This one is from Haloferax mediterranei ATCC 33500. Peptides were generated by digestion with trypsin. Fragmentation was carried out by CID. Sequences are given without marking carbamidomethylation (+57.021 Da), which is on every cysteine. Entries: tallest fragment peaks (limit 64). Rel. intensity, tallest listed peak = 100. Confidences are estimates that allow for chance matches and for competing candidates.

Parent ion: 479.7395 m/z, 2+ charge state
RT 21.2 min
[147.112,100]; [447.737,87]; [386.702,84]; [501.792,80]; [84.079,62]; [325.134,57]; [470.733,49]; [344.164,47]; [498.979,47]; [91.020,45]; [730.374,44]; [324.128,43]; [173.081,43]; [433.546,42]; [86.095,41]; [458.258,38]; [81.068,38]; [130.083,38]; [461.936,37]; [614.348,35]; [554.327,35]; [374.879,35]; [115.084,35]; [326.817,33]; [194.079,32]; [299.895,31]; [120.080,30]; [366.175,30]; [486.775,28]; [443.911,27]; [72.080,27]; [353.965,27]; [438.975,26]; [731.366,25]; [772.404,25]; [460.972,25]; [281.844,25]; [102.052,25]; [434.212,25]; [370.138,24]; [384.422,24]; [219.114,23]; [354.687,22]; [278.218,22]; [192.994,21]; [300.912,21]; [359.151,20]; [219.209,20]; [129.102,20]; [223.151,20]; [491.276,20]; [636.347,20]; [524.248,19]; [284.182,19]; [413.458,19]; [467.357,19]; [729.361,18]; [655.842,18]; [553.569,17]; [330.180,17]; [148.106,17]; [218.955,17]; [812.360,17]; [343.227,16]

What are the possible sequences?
{"GEHLDIM(ox)K": "95%"}

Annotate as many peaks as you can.
imm. K-17 (84.079); imm. L/I (86.095); y1-18 (129.102); y1 (147.112); b4^2 (219.114); b3 (324.128); y6^2 (386.702); precursor-64^2 (447.737); y4-64 (458.258); precursor-18^2 (470.733); y6 (772.404); b7 (812.360)

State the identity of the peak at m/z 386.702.
Identity of m/z 386.702: y6^2 - the last 6 residues (HLDIMK), charge 2+.

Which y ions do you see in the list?
y1 and y6.